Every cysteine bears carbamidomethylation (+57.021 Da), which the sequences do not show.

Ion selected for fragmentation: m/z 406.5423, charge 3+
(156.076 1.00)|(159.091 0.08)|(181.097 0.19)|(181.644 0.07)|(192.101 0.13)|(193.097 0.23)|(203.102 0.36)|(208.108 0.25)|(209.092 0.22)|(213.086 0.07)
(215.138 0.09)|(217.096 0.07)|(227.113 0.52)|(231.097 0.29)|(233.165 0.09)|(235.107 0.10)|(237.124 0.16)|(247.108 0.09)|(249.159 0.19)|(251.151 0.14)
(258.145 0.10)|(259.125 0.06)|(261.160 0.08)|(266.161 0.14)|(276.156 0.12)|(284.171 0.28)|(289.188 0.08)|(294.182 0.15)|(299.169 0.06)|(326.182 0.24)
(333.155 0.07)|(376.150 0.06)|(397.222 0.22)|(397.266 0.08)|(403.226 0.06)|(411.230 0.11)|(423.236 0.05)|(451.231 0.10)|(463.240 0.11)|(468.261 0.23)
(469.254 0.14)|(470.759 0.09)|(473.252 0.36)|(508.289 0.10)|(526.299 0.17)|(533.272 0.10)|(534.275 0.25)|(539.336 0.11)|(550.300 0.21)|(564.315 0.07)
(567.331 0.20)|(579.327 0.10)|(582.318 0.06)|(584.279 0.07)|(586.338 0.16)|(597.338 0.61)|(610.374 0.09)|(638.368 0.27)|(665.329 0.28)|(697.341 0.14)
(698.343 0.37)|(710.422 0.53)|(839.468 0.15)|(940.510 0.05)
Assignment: GGYTEIAELHK (99%)
Molecular formula: C54H84N14O18
Theoretical neutral mass: 1216.6088 Da
Precursor mass error: -3.1 ppm
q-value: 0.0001
Organism: Saccharomyces cerevisiae
Measured neutral mass: 1216.605 Da
Matched peaks: 266.161 y2-H2O, 284.171 y2, 299.169 y5++, 411.230 y7-H2O++, 470.759 y8++, 508.289 y4-H2O, 526.299 y4, 579.327 y5-H2O, 597.338 y5, 710.422 y6, 839.468 y7, 940.510 y8

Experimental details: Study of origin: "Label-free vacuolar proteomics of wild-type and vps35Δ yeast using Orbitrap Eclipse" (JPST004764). The sample under study is from Saccharomyces cerevisiae. The peptides result from digestion with trypsin. Setup: Orbitrap Eclipse, HCD.